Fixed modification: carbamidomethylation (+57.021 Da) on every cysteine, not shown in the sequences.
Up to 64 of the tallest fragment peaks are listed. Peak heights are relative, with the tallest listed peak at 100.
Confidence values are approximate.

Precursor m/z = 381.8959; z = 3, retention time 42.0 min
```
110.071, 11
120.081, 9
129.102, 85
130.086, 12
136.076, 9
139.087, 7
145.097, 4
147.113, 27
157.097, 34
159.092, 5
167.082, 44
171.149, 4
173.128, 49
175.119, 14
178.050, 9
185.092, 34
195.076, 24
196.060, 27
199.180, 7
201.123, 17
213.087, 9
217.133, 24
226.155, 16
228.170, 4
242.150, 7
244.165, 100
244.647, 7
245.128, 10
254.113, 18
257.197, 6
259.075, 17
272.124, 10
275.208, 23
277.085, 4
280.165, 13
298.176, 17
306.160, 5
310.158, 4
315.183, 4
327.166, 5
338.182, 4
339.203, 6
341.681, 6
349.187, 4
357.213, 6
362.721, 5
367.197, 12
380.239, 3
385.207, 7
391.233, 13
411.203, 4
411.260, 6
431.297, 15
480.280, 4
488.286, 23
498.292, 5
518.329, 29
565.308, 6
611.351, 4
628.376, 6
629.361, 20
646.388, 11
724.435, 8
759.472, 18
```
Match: SPSLLQSGVKK (99%)
Monoisotopic mass: 1142.6659 Da; Matched intensity: 49%; Backbone bonds with an ion: 8 of 10; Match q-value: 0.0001; From protein: Myb-binding protein 1A (Mybbp1a, Q7TPV4); Taxon: Mus musculus; Measured neutral mass: 1142.666 Da; Residues the ladder does not order: S1-P2, G8-V9
Interpreted peaks: 129.102 [y1-H2O], 130.086 [y1-NH3], 147.113 [y1], 157.097 [a2], 167.082 [b2-H2O], 185.092 [b2], 254.113 [b3-H2O], 257.197 [y2-H2O], 272.124 [b3], 275.208 [y2], 280.165 [PSL-H2O internal], 298.176 [PSL internal], 315.183 [y6-NH3++], 357.213 [a4], 367.197 [b4-H2O], 380.239 [y7++], 385.207 [b4], 411.260 [PSLL internal], 431.297 [y4], 480.280 [b5-H2O], 498.292 [b5], 518.329 [y5], 628.376 [y6-H2O], 629.361 [y6-NH3], 646.388 [y6], 759.472 [y7]

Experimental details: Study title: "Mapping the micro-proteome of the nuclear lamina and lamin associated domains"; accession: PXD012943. The material is from Mus musculus. Digestion protease: trypsin. The fragmentation method was HCD, and the measurements were made on LTQ Orbitrap.